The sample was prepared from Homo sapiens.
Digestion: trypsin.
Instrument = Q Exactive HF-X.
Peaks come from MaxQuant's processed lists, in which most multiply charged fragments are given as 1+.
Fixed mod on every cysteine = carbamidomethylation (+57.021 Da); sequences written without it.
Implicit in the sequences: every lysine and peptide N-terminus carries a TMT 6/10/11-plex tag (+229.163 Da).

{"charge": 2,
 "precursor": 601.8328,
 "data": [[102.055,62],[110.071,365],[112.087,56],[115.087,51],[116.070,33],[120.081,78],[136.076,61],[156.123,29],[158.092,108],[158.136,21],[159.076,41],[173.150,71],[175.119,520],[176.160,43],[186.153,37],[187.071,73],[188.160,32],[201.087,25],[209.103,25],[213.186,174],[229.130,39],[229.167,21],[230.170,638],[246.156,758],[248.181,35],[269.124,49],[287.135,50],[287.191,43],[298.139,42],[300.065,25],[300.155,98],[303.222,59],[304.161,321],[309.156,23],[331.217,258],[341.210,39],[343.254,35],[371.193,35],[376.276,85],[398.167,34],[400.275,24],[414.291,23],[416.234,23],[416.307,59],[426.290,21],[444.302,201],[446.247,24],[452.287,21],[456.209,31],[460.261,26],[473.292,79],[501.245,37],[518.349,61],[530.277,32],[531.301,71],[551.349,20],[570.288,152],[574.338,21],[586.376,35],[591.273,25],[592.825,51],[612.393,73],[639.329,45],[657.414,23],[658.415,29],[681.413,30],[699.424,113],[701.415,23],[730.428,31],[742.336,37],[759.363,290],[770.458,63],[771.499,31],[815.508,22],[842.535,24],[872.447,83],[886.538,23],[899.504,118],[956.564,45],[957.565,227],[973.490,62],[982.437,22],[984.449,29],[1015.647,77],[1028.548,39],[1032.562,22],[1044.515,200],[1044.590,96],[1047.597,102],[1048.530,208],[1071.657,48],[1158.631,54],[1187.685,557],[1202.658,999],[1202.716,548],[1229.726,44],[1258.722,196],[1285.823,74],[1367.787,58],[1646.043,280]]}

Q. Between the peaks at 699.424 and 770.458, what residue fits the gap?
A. The spacing of 71.034 matches alanine (A), whose residue mass is 71.037.

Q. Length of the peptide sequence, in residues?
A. Residue count: 9.

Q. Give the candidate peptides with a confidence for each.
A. TLPASAEER
Probability correct: 0.99

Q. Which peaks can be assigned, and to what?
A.
y1	175.119
y2	304.161
y5	591.273
y7	759.363
y8	872.447
b1	331.217
b2	444.302
b4	612.393
b5	699.424
b6	770.458
b7	899.504
b8	1028.548
y1-NH3	158.092
y2-NH3	287.135
y7-NH3	742.336
b2-H2O	426.290
b5-H2O	681.413
a1	303.222
a2	416.307
precursor-H2O^2+	592.825
precursor	1202.658
int. PASAE	456.209
E immonium	102.055
R-NH3 immonium	112.087
intact tag	230.170

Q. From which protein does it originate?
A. Protein FAM83H (FAM83H, Q6ZRV2), residues 1108 to 1116.

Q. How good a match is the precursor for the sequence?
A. Error in ppm: +0.4 (calculated m/z 601.8326).

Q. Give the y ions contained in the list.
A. y1, y2, y5, y7 and y8.